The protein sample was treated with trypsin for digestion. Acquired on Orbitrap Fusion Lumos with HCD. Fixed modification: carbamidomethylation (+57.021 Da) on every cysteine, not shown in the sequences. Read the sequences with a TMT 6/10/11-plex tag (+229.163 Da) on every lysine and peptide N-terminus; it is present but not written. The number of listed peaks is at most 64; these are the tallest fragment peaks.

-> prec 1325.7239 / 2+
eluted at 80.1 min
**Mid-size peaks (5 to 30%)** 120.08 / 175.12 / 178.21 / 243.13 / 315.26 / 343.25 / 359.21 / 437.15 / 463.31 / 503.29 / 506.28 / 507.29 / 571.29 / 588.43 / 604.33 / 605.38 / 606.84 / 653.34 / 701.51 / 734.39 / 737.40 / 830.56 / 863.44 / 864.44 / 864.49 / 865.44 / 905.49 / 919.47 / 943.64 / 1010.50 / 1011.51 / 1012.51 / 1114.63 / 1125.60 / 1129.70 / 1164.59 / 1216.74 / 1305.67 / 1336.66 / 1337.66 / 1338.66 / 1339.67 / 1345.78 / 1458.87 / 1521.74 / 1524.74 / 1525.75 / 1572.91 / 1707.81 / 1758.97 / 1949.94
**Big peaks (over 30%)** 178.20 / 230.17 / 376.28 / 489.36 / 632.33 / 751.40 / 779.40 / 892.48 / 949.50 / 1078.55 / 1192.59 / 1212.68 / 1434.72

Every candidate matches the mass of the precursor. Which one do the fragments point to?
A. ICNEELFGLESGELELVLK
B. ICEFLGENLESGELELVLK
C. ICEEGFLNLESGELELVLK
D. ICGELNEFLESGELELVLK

B.

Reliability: secure, 99%
Peak assignments: y_1 376.28 | y_2 489.36 | y_3 588.43 | y_4 701.51 | y_5 830.56 | y_6 943.64 | y_8 1129.70 | y_9 1216.74 | y_10 1345.78 | y_11 1458.87 | y_12 1572.91 | y_14 1758.97 | b_1 343.25 | b_2 503.29 | b_3 632.33 | b_4 779.40 | b_5 892.48 | b_6 949.50 | b_7 1078.55 | b_8 1192.59 | b_9 1305.67 | b_10 1434.72 | b_11 1521.74 | b_13 1707.81 | b_15 1949.94 | a_1 315.26 | a_3 604.33 | a_4 751.40 | a_5 864.49 | a_8 1164.59 | internal LE 243.13 | internal CEF 437.15 | F immonium 120.08 | tag ion 230.17